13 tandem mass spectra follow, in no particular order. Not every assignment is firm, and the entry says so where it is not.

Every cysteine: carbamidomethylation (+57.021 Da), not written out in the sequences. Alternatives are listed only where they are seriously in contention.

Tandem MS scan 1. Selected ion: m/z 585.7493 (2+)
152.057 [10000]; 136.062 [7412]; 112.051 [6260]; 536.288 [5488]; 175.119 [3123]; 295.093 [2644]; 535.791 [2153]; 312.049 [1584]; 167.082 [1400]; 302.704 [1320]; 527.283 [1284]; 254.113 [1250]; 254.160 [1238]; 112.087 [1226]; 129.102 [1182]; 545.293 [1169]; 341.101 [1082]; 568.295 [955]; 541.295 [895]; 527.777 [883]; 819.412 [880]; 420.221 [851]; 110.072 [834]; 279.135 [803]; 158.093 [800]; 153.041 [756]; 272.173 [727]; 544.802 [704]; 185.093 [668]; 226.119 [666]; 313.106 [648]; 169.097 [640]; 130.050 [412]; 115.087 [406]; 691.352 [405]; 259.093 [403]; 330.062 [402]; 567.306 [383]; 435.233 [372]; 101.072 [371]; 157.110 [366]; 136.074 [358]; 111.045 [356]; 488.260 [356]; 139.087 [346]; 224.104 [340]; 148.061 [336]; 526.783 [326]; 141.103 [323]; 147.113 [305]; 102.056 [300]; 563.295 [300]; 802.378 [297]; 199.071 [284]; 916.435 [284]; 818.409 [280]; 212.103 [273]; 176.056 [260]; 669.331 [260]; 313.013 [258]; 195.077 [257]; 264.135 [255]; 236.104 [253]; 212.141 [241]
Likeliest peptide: S[+79.9663]PSQQQRPY [leaning, 70%] or SPS[+79.9663]QQQRPY [doubtful, 20%]
Marked peaks (first sequence): 101.072 = immonium Q; 112.087 = immonium R-NH3; 136.074 = immonium Y; 167.082 = b2-H3PO4; 254.113 = b3-H3PO4; 279.135 = y2; 435.233 = y3; 563.295 = y4; 691.352 = y5; 802.378 = y6-NH3; 819.412 = y6

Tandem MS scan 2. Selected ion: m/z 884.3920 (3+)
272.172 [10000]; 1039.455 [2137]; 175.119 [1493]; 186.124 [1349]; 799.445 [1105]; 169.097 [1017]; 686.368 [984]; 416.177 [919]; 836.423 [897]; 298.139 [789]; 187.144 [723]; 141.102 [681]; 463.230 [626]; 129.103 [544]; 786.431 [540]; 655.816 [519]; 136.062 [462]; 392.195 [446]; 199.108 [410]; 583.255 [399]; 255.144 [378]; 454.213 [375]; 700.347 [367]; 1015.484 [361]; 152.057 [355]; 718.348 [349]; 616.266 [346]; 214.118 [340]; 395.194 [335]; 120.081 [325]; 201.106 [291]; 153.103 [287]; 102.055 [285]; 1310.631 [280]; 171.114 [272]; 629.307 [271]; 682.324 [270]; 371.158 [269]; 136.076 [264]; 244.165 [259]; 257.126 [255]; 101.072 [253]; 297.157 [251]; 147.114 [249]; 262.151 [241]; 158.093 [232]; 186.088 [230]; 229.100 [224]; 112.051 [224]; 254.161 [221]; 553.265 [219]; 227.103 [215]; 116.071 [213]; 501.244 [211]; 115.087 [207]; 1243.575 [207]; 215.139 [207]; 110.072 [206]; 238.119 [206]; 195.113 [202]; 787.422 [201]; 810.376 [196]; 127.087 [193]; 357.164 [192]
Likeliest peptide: APPSQPGT[+79.9663]PAEPMPPMQEVQGGDPR [tentative, 60%] or APPS[+79.9663]QPGTPAEPMPPMQEVQGGDPR [doubtful, 25%]
Marked peaks (first sequence): 101.072 = immonium Q; 102.055 = immonium E; 141.102 = a2; 158.093 = y1-NH3; 169.097 = b2; 175.119 = y1; 186.088 = QG internal; 195.113 = PP internal; 199.108 = EP-CO internal; 201.106 = PM-CO internal; 227.103 = EP internal; 229.100 = PM internal; 254.161 = y2-H2O; 255.144 = y2-NH3; 272.172 = y2; 298.139 = PAE internal; 395.194 = PAEP internal; 454.213 = PPMQ internal; 463.230 = b5-H2O; 501.244 = y5; 583.255 = PPMQE internal; 629.307 = y6; 655.816 = y12 2+; 682.324 = PPMQEV internal; 718.348 = b8-H3PO4; 1015.484 = b11-H3PO4; 1243.575 = b13-H3PO4; 1310.631 = y12

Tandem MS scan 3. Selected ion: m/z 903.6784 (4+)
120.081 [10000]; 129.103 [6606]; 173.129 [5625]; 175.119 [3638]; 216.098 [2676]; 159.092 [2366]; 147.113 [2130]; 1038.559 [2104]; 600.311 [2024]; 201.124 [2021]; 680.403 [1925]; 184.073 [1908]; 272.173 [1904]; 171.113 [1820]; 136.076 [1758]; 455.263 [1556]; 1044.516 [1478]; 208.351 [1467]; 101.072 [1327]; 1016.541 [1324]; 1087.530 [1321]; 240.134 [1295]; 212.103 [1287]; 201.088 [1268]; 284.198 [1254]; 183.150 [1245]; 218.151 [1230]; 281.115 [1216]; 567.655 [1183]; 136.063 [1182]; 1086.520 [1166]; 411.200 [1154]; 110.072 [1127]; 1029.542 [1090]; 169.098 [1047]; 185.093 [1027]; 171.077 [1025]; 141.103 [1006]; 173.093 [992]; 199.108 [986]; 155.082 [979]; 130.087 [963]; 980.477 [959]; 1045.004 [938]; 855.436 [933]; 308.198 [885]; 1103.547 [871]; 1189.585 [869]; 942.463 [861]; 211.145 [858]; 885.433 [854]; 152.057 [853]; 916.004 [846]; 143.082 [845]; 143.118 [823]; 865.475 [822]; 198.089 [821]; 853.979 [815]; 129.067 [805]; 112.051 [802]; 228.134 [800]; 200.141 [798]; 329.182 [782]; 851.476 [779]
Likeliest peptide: TNPFNSITT[+79.9663]PGGLVSPTAGASSAFGLGSGAFASFGSAK [doubtful, 20%] or TNPFNSITTPGGLVS[+79.9663]PTAGASSAFGLGSGAFASFGSAK [doubtful, 15%] or TNPFNS[+79.9663]ITTPGGLVSPTAGASSAFGLGSGAFASFGSAK [doubtful, 15%] or TNPFNSIT[+79.9663]TPGGLVSPTAGASSAFGLGSGAFASFGSAK [doubtful, 5%] or something unlisted [tentative, 45%]
Marked peaks (first sequence): 120.081 = immonium F; 129.103 = y1-H2O; 130.087 = y1-NH3; 147.113 = y1; 173.093 = y4-NH3 2+; 198.089 = b2-H2O; 200.141 = y2-H2O; 201.124 = y2-NH3; 212.103 = PGG internal; 216.098 = b2; 218.151 = y2; 228.134 = GGL internal; 600.311 = y13 2+; 885.433 = y9; 942.463 = y10; 1086.520 = y12; 1087.530 = y12 isotope

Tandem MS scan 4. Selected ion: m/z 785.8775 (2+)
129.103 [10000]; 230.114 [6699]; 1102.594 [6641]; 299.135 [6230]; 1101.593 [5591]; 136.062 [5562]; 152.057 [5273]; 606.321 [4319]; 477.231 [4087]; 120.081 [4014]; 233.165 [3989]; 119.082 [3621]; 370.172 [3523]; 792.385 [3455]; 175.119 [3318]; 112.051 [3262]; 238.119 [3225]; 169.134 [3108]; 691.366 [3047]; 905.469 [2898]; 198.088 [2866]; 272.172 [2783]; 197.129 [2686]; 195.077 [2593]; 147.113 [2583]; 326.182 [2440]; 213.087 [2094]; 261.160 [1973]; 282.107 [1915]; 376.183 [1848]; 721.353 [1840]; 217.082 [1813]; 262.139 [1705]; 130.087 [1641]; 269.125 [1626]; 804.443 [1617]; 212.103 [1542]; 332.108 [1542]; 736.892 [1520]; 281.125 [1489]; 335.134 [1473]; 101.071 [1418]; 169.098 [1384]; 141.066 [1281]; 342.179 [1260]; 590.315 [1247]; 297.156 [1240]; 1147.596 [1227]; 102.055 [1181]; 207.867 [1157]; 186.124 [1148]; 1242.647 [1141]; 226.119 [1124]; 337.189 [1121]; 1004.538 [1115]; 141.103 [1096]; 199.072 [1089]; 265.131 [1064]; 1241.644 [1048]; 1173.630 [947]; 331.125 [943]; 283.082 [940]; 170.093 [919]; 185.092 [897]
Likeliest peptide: GT[+79.9663]GKTNQITITNDK [fairly confident, 95%]
Calculated monoisotopic mass: 1569.7400 Da | Precursor mass error: +0.3 ppm | Cleavages seen: 8 of 13
Marked peaks: 101.071 = immonium Q; 129.103 = y1-H2O; 130.087 = y1-NH3; 141.066 = b2-H3PO4; 147.113 = y1; 198.088 = b3-H3PO4; 262.139 = y2; 326.182 = b4-H3PO4; 376.183 = y3; 477.231 = y4; 590.315 = y5; 606.321 = b12-H3PO4 2+; 691.366 = y6; 736.892 = p-H3PO4 2+; 804.443 = y7; 1147.596 = y10

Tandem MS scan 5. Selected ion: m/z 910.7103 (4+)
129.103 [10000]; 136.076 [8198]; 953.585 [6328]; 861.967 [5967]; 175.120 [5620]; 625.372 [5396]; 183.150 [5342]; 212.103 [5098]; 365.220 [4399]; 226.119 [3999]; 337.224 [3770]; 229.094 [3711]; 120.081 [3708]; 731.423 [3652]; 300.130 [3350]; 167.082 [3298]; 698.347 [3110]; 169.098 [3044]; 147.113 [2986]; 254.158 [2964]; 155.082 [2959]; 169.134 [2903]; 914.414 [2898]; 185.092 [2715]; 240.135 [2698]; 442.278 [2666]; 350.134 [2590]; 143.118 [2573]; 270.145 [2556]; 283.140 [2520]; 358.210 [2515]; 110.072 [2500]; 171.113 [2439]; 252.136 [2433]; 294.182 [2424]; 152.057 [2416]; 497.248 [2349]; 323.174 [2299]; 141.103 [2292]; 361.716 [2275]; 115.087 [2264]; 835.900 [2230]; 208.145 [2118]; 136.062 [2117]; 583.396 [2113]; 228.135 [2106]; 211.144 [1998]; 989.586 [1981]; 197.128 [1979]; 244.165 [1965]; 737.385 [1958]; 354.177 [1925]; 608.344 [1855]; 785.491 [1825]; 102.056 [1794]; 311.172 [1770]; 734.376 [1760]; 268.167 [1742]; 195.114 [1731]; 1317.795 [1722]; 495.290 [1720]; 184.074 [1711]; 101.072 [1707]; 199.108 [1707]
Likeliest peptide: KQPTAVPPVAVTTPNQEIS[+79.9663]QPPS[+79.9663]PIRPITNSSK [doubtful, 10%] or KQPTAVPPVAVTT[+79.9663]PNQEISQPPS[+79.9663]PIRPITNSSK [doubtful, 5%] or KQPTAVPPVAVTTPNQEIS[+79.9663]QPPSPIRPITNSS[+79.9663]K [doubtful, 5%] or KQPTAVPPVAVTTPNQEIS[+79.9663]QPPSPIRPITNS[+79.9663]SK [doubtful, 5%] or something unlisted [leaning, 75%]
Marked peaks (first sequence): 101.072 = immonium Q; 102.056 = immonium E; 120.081 = b2-H2O 2+; 129.103 = y1-H2O; 147.113 = y1; 169.098 = b3-NH3 2+; 228.135 = b4 2+; 240.135 = b2-NH3; 361.716 = b7 2+; 495.290 = b10 2+; 608.344 = b6-NH3; 625.372 = b6; 737.385 = y13 2+; 989.586 = b10

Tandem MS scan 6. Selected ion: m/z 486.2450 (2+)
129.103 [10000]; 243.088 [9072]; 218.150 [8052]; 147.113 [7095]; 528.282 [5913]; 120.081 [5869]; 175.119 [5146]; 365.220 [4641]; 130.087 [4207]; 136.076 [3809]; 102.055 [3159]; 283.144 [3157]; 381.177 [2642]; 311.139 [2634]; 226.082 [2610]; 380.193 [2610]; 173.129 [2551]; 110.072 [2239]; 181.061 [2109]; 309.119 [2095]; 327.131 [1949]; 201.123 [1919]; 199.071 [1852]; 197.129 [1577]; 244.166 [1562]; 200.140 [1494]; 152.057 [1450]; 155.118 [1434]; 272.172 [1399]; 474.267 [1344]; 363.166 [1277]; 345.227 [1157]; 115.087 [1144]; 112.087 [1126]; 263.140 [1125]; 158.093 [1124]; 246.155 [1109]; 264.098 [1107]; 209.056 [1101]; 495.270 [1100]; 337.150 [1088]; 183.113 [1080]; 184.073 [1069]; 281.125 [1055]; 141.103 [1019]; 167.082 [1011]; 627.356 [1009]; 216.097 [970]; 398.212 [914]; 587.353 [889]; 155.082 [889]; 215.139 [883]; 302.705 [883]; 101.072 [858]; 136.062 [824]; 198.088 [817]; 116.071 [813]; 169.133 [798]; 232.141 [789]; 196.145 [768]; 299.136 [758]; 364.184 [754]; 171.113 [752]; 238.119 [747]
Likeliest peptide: ENTVYFAK [confident, 99%]
Calculated monoisotopic mass: 970.4760 Da | Precursor mass error: -0.6 ppm | Cleavages seen: 5 of 7
Marked peaks: 102.055 = a1; 120.081 = immonium F; 129.103 = y1-H2O; 130.087 = y1-NH3; 136.076 = immonium Y; 147.113 = y1; 200.140 = y2-H2O; 201.123 = y2-NH3; 216.097 = a2; 218.150 = y2; 226.082 = b2-H2O; 327.131 = b3-H2O; 365.220 = y3; 528.282 = y4; 627.356 = y5

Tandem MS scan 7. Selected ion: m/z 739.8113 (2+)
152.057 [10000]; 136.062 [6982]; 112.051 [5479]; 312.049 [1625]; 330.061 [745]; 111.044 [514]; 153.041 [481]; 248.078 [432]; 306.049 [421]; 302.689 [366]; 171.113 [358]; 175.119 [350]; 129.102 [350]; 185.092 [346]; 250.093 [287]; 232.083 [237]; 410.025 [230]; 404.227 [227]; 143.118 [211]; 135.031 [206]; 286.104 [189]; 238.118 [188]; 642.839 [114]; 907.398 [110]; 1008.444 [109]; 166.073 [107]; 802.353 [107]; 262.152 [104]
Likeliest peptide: VATTTS[+79.9663]SSMEAASR [doubtful, 30%] or VATTTSS[+79.9663]SMEAASR [doubtful, 20%] or VATTTSSS[+79.9663]MEAASR [doubtful, 20%] or VATTT[+79.9663]SSSMEAASR [doubtful, 10%] or something unlisted [doubtful, 20%]
Marked peaks (first sequence): 143.118 = a2; 171.113 = b2; 175.119 = y1; 262.152 = y2; 404.227 = y4; 907.398 = y9-H3PO4; 1008.444 = y10-H3PO4

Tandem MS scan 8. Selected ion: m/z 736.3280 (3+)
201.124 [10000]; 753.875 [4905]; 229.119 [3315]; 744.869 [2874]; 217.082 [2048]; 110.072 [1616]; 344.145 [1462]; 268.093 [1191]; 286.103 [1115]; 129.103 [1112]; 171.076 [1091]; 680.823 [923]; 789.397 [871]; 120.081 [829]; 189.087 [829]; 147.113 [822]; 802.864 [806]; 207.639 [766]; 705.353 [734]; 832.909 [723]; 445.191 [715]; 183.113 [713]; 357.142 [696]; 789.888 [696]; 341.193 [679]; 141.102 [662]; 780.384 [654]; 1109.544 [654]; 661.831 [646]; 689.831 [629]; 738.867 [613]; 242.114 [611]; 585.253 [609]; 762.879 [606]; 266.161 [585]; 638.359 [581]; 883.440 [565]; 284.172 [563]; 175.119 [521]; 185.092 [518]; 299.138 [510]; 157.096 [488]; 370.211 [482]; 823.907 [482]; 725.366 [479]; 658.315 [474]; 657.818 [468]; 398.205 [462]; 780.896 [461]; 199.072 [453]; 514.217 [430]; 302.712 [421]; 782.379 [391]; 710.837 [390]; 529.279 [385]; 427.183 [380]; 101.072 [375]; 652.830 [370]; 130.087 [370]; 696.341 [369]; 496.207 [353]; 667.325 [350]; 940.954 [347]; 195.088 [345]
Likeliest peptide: DLDTSAPSGGVGGGRPSS[+79.9663]STGHK [tentative, 45%] or DLDTSAPSGGVGGGRPS[+79.9663]SSTGHK [doubtful, 35%] or DLDTSAPSGGVGGGRPSSS[+79.9663]TGHK [doubtful, 10%]
Marked peaks (first sequence): 110.072 = immonium H; 129.103 = y1-H2O; 130.087 = y1-NH3; 147.113 = y1; 157.096 = GV internal; 171.076 = TS-H2O internal; 185.092 = PS internal; 189.087 = TS internal; 195.088 = GH internal; 199.072 = DT-H2O internal; 201.124 = a2; 217.082 = DT internal; 229.119 = b2; 242.114 = PSG internal; 266.161 = y2-H2O; 284.172 = y2; 299.138 = PSGG internal; 341.193 = y3; 344.145 = b3; 398.205 = PSGGV internal; 427.183 = b4-H2O; 445.191 = b4; 514.217 = b5-H2O; 529.279 = y5; 585.253 = b6-H2O; 661.831 = y15-H3PO4 2+; 705.353 = y16-H3PO4 2+; 753.875 = y17-H3PO4 2+; 782.379 = y8-H3PO4; 789.397 = y18-H3PO4 2+; 802.864 = y17 2+; 832.909 = y19-H3PO4 2+; 883.440 = y20-H3PO4 2+; 940.954 = y21-H3PO4 2+; 1109.544 = y12-H3PO4

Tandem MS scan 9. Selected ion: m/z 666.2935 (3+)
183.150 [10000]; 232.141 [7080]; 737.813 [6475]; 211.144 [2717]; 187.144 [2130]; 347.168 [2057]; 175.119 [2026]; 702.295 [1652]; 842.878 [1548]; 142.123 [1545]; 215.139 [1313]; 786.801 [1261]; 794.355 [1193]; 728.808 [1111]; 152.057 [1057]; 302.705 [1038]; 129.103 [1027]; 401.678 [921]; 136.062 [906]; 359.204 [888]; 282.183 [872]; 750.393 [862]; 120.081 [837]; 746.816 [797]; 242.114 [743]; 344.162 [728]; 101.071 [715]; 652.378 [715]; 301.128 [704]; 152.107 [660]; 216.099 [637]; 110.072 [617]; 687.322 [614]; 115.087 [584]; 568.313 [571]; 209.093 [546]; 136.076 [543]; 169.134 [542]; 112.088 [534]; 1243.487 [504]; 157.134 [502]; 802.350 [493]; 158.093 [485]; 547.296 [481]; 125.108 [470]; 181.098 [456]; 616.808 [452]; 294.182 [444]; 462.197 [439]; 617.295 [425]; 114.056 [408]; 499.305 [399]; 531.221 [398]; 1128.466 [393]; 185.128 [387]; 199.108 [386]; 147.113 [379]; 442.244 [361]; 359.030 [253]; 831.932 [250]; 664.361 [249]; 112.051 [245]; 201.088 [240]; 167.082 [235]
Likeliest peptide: LTPIAGSEVNDDRS[+79.9663]DDGR [confident, 99%]
Calculated monoisotopic mass: 1995.8535 Da | Precursor mass error: +2.6 ppm | Cleavages seen: 6 of 17
Marked peaks: 112.088 = immonium R-NH3; 157.134 = IA-CO internal; 158.093 = y1-NH3; 175.119 = y1; 181.098 = TP-H2O internal; 183.150 = PI-CO internal; 185.128 = IA internal; 187.144 = a2; 199.108 = TP internal; 211.144 = PI internal; 215.139 = b2; 216.099 = AGS internal; 232.141 = y2; 282.183 = PIA internal; 294.182 = b3-H2O; 344.162 = y6-H3PO4 2+; 347.168 = y3; 401.678 = y7-H3PO4 2+; 462.197 = y4; 531.221 = y5-H3PO4; 687.322 = y6-H3PO4; 702.295 = y13-H3PO4 2+; 737.813 = y14-H3PO4 2+; 786.801 = y14 2+; 794.355 = y15-H3PO4 2+; 802.350 = y7-H3PO4; 842.878 = y16-H3PO4 2+

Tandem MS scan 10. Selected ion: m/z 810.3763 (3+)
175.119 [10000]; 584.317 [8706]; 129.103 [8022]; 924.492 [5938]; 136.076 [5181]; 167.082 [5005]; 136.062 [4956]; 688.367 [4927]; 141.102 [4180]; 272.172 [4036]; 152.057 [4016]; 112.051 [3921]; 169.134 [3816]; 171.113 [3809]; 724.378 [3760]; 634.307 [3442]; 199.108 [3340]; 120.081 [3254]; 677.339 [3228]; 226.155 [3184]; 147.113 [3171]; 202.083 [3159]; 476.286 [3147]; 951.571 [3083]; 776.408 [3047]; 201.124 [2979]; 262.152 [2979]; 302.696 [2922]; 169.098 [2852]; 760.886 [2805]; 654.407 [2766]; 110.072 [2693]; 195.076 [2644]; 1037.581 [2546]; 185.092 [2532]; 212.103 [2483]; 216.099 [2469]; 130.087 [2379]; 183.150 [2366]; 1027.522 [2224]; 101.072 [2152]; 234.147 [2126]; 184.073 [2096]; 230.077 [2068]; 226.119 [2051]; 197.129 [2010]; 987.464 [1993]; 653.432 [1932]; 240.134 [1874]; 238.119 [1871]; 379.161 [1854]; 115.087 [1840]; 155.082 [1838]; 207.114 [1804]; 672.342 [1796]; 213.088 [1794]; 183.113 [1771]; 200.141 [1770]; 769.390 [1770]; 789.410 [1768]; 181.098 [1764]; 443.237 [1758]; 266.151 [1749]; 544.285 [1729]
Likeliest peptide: KPS[+79.9663]IAPSTTSTNLDM[+15.9949]TPDSLTR [doubtful, 25%] or KPSIAPS[+79.9663]TTSTNLDM[+15.9949]TPDSLTR [doubtful, 15%] or KPSIAPSTTS[+79.9663]TNLDM[+15.9949]TPDSLTR [doubtful, 5%] or KPSIAPSTTST[+79.9663]NLDM[+15.9949]TPDSLTR [doubtful, 5%] or something unlisted [tentative, 50%]
Marked peaks (first sequence): 175.119 = y1; 226.155 = b2; 476.286 = y4; 688.367 = y6; 789.410 = y7

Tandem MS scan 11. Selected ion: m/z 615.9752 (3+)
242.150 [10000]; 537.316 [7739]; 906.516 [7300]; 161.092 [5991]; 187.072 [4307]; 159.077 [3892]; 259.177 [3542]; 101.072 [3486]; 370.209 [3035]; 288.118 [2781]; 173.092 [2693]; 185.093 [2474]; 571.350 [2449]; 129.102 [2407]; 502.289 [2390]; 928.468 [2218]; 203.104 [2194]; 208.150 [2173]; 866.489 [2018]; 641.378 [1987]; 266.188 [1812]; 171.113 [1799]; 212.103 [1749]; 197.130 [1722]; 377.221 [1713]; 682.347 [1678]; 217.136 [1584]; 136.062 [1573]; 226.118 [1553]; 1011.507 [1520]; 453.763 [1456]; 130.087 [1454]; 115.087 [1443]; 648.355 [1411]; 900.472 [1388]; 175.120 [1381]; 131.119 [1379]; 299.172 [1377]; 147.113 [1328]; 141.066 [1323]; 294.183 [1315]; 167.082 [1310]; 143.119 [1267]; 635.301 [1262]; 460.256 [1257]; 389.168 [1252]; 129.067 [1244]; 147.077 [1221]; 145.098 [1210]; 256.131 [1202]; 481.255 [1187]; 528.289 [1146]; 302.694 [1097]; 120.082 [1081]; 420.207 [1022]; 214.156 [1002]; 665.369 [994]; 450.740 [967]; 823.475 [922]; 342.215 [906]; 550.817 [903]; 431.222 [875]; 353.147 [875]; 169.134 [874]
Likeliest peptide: AGLQPTRVT[+79.9663]PPVTTADAA [fairly confident, 90%]
Calculated monoisotopic mass: 1844.9033 Da | Precursor mass error: +0.2 ppm | Cleavages seen: 5 of 17
Marked peaks: 101.072 = a2; 129.067 = b2; 161.092 = y2; 214.156 = a3; 242.150 = b3; 288.118 = TAD internal; 294.183 = PPV internal; 299.172 = GLQ internal; 342.215 = a4; 370.209 = b4; 389.168 = TTAD internal; 453.763 = b9-H3PO4 2+; 502.289 = b10-H3PO4 2+; 550.817 = b11-H3PO4 2+; 823.475 = b8; 906.516 = b9-H3PO4

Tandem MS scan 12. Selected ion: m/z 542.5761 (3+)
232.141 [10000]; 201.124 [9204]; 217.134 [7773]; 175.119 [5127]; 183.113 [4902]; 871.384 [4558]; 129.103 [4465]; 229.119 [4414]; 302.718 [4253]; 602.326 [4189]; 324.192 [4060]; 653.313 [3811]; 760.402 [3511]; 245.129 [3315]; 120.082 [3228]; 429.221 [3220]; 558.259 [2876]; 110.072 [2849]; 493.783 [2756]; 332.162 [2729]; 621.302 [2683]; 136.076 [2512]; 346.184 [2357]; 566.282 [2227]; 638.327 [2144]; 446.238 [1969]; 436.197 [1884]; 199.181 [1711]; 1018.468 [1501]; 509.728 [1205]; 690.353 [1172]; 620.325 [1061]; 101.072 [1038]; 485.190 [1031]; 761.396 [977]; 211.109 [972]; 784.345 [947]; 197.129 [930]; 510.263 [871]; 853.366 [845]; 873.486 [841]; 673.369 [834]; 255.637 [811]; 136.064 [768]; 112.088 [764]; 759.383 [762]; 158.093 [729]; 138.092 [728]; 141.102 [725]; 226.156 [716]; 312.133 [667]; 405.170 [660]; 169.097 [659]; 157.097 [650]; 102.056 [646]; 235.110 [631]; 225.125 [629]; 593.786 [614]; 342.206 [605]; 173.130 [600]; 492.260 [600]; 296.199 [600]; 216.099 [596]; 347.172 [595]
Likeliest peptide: EVLAPFSMSHT[+79.9663]NGR [fairly confident, 90%] or EVLAPFSMS[+79.9663]HTNGR [doubtful, 5%]
Calculated monoisotopic mass: 1624.7069 Da | Precursor mass error: -0.3 ppm | Cleavages seen: 6 of 13
Marked peaks (first sequence): 102.056 = a1; 110.072 = immonium H; 112.088 = immonium R-NH3; 120.082 = immonium F; 141.102 = AP-CO internal; 158.093 = y1-NH3; 169.097 = AP internal; 175.119 = y1; 201.124 = a2; 211.109 = b2-H2O; 217.134 = PF-CO internal; 229.119 = b2; 232.141 = y2; 235.110 = FS internal; 245.129 = PF internal; 324.192 = b3-H2O; 332.162 = PFS internal; 342.206 = b3; 346.184 = y3; 429.221 = y4-H3PO4; 436.197 = y8-H3PO4 2+; 485.190 = y8 2+; 509.728 = y9-H3PO4 2+; 558.259 = y10-H3PO4 2+; 566.282 = y5-H3PO4; 653.313 = y6-H3PO4; 784.345 = y7-H3PO4; 871.384 = y8-H3PO4

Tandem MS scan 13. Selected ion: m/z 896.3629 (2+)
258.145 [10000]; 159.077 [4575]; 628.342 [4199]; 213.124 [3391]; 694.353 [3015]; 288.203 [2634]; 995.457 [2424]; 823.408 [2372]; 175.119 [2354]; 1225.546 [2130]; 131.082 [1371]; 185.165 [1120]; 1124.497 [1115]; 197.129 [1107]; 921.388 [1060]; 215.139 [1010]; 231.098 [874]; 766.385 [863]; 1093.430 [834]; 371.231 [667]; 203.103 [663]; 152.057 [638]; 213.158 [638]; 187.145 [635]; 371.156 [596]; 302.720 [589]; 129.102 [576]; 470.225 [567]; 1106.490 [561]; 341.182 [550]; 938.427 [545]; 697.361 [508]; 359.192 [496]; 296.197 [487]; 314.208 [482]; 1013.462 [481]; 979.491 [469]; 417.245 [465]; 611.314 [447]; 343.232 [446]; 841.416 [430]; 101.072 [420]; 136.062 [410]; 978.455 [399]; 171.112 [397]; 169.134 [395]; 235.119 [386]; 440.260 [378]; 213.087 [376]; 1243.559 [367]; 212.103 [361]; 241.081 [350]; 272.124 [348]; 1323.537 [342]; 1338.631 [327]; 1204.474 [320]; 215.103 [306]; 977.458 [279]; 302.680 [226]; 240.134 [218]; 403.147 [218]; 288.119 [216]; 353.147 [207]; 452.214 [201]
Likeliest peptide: SAVIT[+79.9663]EGDGSS[+79.9663]PNELR [confident, 98%]
Calculated monoisotopic mass: 1790.7125 Da | Precursor mass error: -0.7 ppm | Cleavages seen: 7 of 15
Marked peaks: 131.082 = a2; 159.077 = b2; 171.112 = AV internal; 175.119 = y1; 185.165 = VI-CO internal; 212.103 = PN internal; 213.158 = VI internal; 240.134 = b3-H2O; 258.145 = b3; 288.203 = y2; 343.232 = a4; 371.231 = b4; 417.245 = y3; 611.314 = y5-NH3; 628.342 = y5; 697.361 = y6-H3PO4; 841.416 = y8-H3PO4; 921.388 = y8-H2O; 1013.462 = y10-H3PO4; 1093.430 = y10-H2O

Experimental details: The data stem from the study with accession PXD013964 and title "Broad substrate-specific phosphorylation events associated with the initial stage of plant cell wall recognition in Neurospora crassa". The sample comes from Neurospora crassa. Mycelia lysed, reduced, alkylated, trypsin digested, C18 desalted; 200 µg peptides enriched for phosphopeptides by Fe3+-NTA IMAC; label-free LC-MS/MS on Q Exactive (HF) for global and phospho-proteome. Digestion: trypsin.